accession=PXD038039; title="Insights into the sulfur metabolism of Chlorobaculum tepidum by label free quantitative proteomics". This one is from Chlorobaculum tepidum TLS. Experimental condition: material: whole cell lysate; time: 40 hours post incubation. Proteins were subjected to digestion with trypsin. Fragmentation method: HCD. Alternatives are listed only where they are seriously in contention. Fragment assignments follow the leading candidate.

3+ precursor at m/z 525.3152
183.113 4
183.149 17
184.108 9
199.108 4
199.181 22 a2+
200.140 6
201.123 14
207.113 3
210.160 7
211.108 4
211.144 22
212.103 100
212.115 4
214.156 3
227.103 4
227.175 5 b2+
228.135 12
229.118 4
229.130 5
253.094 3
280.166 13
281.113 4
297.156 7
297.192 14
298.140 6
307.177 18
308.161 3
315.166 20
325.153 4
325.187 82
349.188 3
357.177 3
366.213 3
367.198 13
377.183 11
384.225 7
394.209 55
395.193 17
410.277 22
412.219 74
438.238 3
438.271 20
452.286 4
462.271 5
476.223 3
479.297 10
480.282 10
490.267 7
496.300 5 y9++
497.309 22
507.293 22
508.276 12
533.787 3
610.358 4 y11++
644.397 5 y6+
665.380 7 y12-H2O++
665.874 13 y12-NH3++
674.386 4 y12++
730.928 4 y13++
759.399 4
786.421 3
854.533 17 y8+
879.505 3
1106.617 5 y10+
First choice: LLQIDHPLVVEAVK (prob. 90%)
Formula: C73H124N18O20; Calculated monoisotopic mass: 1572.9239 Da; Bonds covered: 7 of 13; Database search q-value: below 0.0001; Source protein: ATP-dependent RecD2 DNA helicase (recD2, Q8KCL3); Neutral mass: 1572.924 Da; Residues whose order the peaks leave open: P7-L8, V9-K14